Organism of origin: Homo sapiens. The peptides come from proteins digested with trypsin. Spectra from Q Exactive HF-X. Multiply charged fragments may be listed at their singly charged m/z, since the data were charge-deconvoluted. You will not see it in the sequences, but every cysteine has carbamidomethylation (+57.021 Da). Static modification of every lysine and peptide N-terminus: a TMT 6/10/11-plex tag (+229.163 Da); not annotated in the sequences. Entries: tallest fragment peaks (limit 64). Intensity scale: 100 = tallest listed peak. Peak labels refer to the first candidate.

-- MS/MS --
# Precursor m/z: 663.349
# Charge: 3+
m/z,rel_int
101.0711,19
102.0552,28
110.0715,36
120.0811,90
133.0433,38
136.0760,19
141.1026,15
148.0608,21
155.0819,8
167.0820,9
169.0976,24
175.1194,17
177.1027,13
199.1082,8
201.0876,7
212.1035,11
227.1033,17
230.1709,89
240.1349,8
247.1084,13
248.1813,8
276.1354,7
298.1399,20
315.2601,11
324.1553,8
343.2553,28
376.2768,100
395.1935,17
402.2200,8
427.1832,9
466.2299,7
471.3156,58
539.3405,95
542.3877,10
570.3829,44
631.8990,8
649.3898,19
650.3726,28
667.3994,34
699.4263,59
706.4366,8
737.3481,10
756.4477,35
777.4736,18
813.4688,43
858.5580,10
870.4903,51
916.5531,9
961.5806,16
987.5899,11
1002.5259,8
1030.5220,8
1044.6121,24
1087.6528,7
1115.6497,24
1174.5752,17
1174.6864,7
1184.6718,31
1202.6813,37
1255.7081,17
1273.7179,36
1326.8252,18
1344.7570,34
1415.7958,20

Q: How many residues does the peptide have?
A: Residue count: 14.

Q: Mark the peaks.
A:
y1	376.2768
y2	539.3405
y3	667.3994
b1	343.2553
b2	471.3156
b3	570.3829
b4	699.4263
b5	756.4477
b6	813.4688
b7	870.4903
b8	1030.5220
b10	1174.5752
y3-H2O	649.3898
y3-NH3	650.3726
a1	315.2601
a3	542.3877
a8	1002.5259
internal-FQ	276.1354
imm Q	101.0711
imm E	102.0552
imm F	120.0811
imm C(cam)	133.0433
imm Y	136.0760
cleaved tag	230.1709

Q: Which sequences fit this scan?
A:
1) LQVEGGGCSGFQYK, firm, 99%

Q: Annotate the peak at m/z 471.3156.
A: What appears at m/z 471.3156 is b2, namely the first 2 residues (LQ), charge 1+.

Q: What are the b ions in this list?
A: b1, b2, b3, b4, b5, b6, b7, b8 and b10.

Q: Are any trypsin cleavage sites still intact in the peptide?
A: No missed cleavages.